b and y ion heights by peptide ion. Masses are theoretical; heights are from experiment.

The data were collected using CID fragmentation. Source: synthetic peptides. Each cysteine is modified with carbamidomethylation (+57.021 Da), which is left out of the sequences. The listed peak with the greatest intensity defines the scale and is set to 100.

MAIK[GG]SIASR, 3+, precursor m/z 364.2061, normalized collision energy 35
167.0977	3	y3 2+
175.1190	9	y1
203.0849	14	b2
223.6397	5	y4 2+
262.1510	12	y2
267.1557	3	y5 2+
279.6570	11	b4 2+
316.1689	9	b3
323.1731	6	b5 2+
333.1881	100	y3
379.7151	32	b6 2+
388.2247	10	y6 2+
415.2336	10	b7 2+
444.7667	40	y7 2+
446.2722	10	y4
480.2853	30	y8 2+
533.3042	9	y5
558.3068	5	b4
645.3389	5	b5
758.4229	1	b6

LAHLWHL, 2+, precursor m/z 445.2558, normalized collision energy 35
185.1284	3	b2
269.1608	5	y2
322.1874	11	b3
353.1952	100	y5 2+
379.7085	33	b6 2+
388.7137	33	y6 2+
435.2714	6	b4
455.2401	8	y3
568.3242	14	y4
621.3508	2	b5
705.3831	8	y5
758.4097	3	b6
776.4202	2	y6

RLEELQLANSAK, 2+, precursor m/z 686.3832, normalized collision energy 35
218.1499	6	y2
270.1924	6	b2
305.1819	17	y3
366.2060	2	y7 2+
385.2138	7	b6 2+
399.2350	17	b3
419.2249	25	y4
441.7558	17	b7 2+
477.2744	9	b8 2+
490.2620	31	y5
528.2776	38	b4
534.2958	2	b9 2+
551.7906	2	y10 2+
577.8118	30	b10 2+
603.3461	24	y6
608.3326	1	y11 2+
613.3304	7	b11 2+
641.3617	33	b5
731.4046	7	y7
769.4203	94	b6
844.4887	23	y8
882.5043	79	b7
953.5414	100	b8
973.5313	17	y9
1067.5844	49	b9
1102.5739	5	y10
1154.6165	32	b10
1215.6580	8	y11
1225.6536	66	b11

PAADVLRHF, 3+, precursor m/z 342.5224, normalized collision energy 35
166.0863	27	y1
169.0972	12	b2
230.1268	2	y3 2+
240.1343	5	b3
286.6688	10	y4 2+
303.1452	7	y2
336.2030	78	y5 2+
355.1612	44	b4
362.2110	6	b7 2+
393.7165	7	y6 2+
429.2350	65	y7 2+
430.7405	70	b8 2+
454.2296	10	b5
459.2463	15	y3
464.7536	100	y8 2+
572.3303	10	y4
671.3987	2	y5
723.4148	8	b7

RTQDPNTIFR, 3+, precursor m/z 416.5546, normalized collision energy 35
299.6508	3	b5 2+
322.1874	15	y2
356.6723	6	b6 2+
374.2110	30	y6 2+
386.2146	3	b3
407.1961	27	b7 2+
435.2714	18	y3
463.7382	6	b8 2+
501.2416	100	b4
536.3191	12	y4
537.2723	6	b9 2+
712.3373	6	b6

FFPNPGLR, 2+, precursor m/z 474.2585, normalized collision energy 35
295.1441	40	b2
327.1901	74	y6 2+
400.7243	2	y7 2+
442.2773	7	y4
506.2398	1	b4
556.3202	2	y5
653.3729	100	y6

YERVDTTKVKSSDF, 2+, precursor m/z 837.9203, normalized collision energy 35
281.1132	1	y2
405.7214	2	y7 2+
449.2143	3	b3
455.1772	2	y4
506.7691	3	y9 2+
546.7878	19	b9 2+
548.2827	3	b4
583.2722	22	y5
610.8353	16	b10 2+
654.3513	5	b11 2+
663.3097	38	b5
682.3406	9	y6
691.8674	9	y12 2+
697.8674	9	b12 2+
755.3808	100	b13 2+
756.3887	5	y13 2+
764.3574	21	b6
810.4356	14	y7
993.5000	30	b8
1012.5309	10	y9
1092.5684	18	b9
1127.5579	2	y10
1220.6633	3	b10
1226.6263	2	y11